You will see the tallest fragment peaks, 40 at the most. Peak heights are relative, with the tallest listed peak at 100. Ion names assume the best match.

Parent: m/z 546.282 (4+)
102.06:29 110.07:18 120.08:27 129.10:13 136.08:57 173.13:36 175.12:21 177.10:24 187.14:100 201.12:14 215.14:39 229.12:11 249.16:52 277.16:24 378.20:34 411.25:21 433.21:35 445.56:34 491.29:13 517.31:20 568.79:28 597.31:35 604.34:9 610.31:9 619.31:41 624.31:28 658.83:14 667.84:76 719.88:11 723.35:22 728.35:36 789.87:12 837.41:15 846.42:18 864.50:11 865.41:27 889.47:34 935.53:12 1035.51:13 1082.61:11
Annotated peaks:
ion	m/z
imm. E	102.06
imm. H	110.07
imm. Y	136.08
y1	175.12
a2	187.14
LD-CO internal	201.12
b2	215.14
LD internal	229.12
LY-CO internal	249.16
LY internal	277.16
b3	378.20
y3	411.25
y7^2	433.21
y12^3	445.56
b4	491.29
y10^2	568.79
y5	597.31
y11-H2O^2	610.31
y11^2	619.31
y12-H2O^2	658.83
y12^2	667.84
y13-H2O^2	723.35
y6	728.35
y14^2	789.87
y15-H2O^2	837.41
y15^2	846.42
y7	865.41
Interpretation: TLYILDEPTTGLHMADVHR [99%]
PTMs: none | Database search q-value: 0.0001 | Order not shown by the fragments: T1-L2, D6-E7, T10-L12, A15-D16, V17-H18

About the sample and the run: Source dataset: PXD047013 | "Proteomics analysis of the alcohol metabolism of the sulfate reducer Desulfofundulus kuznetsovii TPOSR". Source species: Desulfofundulus sp. TPOSR. Sample conditions: strain: TPOSR (DSM 110707); genome: GCF_011393055.1; material: cells; treatment: lactate (20 mM) as electron donor; time: mid-exponential phase. Proteins were cut into peptides with trypsin. Note that the data were acquired on Orbitrap Exploris 480 with HCD fragmentation.